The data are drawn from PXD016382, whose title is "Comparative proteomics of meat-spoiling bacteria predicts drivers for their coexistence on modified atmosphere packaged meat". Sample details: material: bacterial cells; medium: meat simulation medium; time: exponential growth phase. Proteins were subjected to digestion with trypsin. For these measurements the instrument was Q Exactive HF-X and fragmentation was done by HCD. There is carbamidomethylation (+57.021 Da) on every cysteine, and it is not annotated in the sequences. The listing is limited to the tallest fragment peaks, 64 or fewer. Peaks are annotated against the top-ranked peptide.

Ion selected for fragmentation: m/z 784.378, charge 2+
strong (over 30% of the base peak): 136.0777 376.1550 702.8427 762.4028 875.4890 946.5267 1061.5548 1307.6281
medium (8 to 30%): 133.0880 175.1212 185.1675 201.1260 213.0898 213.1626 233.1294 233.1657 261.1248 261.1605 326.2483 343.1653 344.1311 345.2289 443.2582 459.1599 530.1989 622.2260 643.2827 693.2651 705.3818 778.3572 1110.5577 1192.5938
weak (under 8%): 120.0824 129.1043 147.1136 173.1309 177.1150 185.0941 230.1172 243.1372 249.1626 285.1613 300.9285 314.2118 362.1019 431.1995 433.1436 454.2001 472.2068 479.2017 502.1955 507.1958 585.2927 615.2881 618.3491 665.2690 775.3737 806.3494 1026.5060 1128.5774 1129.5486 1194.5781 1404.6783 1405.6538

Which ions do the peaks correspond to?
136.0777 (imm. Y), 175.1212 (y1), 185.0941 (int. PD-CO), 213.0898 (int. PD), 233.1294 (a2), 261.1248 (b2), 344.1311 (int. PDM), 345.2289 (y3), 376.1550 (b3), 431.1995 (int. MDAI), 433.1436 (int. DMDA), 459.1599 (int. PDMD), 479.2017 (a4), 507.1958 (b4), 530.1989 (int. PDMDA), 618.3491 (y5), 622.2260 (b5), 643.2827 (int. PDMDAI), 665.2690 (a6), 693.2651 (b6), 702.8427 (y13++), 705.3818 (y6), 762.4028 (y7), 775.3737 (p-H2O++), 778.3572 (a7), 806.3494 (b7), 875.4890 (y8), 946.5267 (y9), 1061.5548 (y10), 1192.5938 (y11), 1307.6281 (y12), 1404.6783 (y13)

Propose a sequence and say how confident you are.
* YPDMDAIGSCLGIR (99%)

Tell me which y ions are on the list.
y1, y3, y5, y6, y7, y8, y9, y10, y11, y12 and y13.

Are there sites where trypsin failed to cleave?
None present.

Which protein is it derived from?
Cyclic-di-AMP phosphodiesterase (CKN69_02550, A0A7Z8G5G7, Carnobacterium divergens), residues 358 to 371 (not unique: other genes encoding it, 1).

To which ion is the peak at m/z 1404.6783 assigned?
Ion y13 is the peak at m/z 1404.6783: the last 13 residues (PDMDAIGSCLGIR), charge 1+.